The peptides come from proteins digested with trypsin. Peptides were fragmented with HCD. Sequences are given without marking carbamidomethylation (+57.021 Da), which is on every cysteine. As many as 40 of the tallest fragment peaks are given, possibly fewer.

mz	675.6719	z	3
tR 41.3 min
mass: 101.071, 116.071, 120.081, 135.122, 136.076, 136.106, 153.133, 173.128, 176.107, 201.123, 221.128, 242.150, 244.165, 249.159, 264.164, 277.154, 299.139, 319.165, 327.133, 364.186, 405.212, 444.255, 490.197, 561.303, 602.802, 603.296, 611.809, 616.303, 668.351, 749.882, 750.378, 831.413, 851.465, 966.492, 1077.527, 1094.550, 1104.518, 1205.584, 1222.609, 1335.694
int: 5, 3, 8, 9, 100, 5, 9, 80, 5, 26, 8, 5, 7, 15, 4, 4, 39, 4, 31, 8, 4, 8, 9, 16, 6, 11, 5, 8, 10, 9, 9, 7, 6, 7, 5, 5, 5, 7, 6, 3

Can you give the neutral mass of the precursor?
2023.994 Da, found by subtracting 1.00728 from the m/z and multiplying the difference by 3.

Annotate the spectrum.
mz,ion
101.071,imm. Q
135.122,y_1-H2O
136.076,imm. Y
136.106,y_1-NH3
153.133,y_1
173.128,a_2
201.123,b_2
242.150,IQ internal
249.159,LY-CO internal
264.164,y_2-NH3
277.154,LY internal
299.139,YY-CO internal
327.133,YY internal
364.186,b_3
405.212,YIQ internal
444.255,y_3
490.197,YYY internal
602.802,y_10-H2O^2
603.296,y_10-NH3^2
611.809,y_10^2
616.303,y_5
668.351,y_11^2
749.882,y_12^2
750.378,y_12^2 13C
831.413,y_13^2
851.465,y_7
966.492,y_8
1077.527,y_9-NH3
1094.550,y_9
1205.584,y_10-NH3
1222.609,y_10
1335.694,y_11

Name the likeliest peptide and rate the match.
{"SLYYYIQQDTK[+6.0201]GDYQK[+6.0201]": 0.99}